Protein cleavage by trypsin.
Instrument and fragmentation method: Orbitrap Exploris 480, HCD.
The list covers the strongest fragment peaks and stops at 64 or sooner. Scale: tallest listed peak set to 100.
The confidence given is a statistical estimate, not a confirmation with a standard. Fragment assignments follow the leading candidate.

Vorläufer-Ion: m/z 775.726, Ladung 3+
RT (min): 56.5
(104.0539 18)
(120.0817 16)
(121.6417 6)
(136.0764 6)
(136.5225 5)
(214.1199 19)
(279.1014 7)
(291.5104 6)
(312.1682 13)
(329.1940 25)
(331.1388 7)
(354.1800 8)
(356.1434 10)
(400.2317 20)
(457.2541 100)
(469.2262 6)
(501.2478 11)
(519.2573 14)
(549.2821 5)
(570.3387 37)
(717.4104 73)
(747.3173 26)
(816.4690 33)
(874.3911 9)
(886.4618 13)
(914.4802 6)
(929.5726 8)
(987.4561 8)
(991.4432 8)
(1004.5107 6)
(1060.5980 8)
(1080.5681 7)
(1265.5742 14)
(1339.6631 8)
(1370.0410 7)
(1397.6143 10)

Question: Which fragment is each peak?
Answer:
104.0539	immonium M
120.0817	immonium F
136.0764	immonium Y
214.1199	b2+
312.1682	y3-NH3+
329.1940	y3+
400.2317	y4+
457.2541	y5+
501.2478	b5-H2O+
519.2573	b5+
570.3387	y6+
717.4104	y7+
747.3173	internal PEEIYD
816.4690	y8+
874.3911	b8+
1060.5980	y10+
1265.5742	b11+

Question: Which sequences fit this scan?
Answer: VNFSAPEEIYDMLVFIGAPGR
Conf.: 99%

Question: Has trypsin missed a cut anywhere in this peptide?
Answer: None were missed.

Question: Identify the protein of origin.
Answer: Fructose-1,6-bisphosphate aldolase/phosphatase (fbp, A0A1M6EZI1, Desulfofundulus thermosubterraneus), residues 177 to 197.